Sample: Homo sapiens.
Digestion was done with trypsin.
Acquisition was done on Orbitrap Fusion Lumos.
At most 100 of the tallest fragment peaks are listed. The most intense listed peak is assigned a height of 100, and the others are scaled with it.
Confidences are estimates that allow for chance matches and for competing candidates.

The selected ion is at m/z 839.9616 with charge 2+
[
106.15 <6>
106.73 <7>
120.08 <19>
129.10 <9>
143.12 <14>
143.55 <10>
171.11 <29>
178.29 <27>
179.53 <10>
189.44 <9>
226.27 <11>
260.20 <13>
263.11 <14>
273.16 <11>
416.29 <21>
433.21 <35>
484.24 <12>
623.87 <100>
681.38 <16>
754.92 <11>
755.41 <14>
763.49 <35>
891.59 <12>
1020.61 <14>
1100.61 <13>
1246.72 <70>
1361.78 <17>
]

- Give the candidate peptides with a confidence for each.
  1. VAFDPEQ(deam)KPLHGVLK (0.95)

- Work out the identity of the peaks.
  260.20 -> y2 +LK; 416.29 -> y4 +GV; 763.49 -> y7 +PLH; 891.59 -> y8 +K; 1020.61 -> y9 +Q(deam); 1246.72 -> y11 +PE; 623.87 -> y11(2+); 681.38 -> y12(2+) +D; 171.11 -> b2 +VA; 433.21 -> b4 +FD; 129.10 -> y1-H2O; 143.12 -> a2; 263.11 -> internal FD; 484.24 -> internal PEQ(deam)K; 120.08 -> F immonium